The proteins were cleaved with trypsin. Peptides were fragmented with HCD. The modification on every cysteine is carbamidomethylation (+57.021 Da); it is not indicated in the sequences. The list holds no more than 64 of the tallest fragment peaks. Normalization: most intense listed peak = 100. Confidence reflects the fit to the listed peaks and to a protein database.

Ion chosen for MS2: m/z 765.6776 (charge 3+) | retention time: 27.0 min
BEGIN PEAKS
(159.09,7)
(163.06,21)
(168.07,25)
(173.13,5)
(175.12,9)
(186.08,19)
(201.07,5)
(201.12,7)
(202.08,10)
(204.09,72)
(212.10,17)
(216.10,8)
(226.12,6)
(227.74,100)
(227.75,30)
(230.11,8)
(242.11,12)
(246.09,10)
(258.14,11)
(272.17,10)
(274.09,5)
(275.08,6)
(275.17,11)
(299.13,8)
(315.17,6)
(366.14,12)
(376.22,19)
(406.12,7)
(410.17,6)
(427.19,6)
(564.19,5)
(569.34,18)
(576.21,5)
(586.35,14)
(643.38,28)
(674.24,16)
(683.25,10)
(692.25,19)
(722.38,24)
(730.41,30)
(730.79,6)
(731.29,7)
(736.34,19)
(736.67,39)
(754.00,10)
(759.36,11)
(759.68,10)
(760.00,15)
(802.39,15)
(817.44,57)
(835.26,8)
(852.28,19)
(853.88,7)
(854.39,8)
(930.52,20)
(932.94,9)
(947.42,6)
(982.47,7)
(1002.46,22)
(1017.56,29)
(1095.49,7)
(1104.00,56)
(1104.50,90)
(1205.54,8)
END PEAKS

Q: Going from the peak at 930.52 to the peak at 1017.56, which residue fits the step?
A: Spacing 87.04 -> serine (S), residue mass 87.03.

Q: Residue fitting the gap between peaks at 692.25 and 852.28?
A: Here the gap is 160.03, a match for cysteine (C) with carbamidomethylation with its residue mass of 160.03.

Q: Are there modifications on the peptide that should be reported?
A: The answer is no.

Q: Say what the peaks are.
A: {"242.11": "int. SGP", "246.09": "b2", "258.14": "y2-NH3", "275.17": "y2", "299.13": "int. PNS", "376.22": "y3", "406.12": "b3", "427.19": "int. PNSQ", "564.19": "b5", "586.35": "y5", "643.38": "y6", "692.25": "b6", "722.38": "y14²⁺", "730.41": "y7", "760.00": "parent-NH3³⁺", "802.39": "y15²⁺", "817.44": "y8", "835.26": "b7-NH3", "852.28": "b7", "930.52": "y9", "1017.56": "y10"}

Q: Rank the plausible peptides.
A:
1. MNCGTQCPNSQSLSSGPLTQK 0.99

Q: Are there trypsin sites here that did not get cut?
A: None were missed.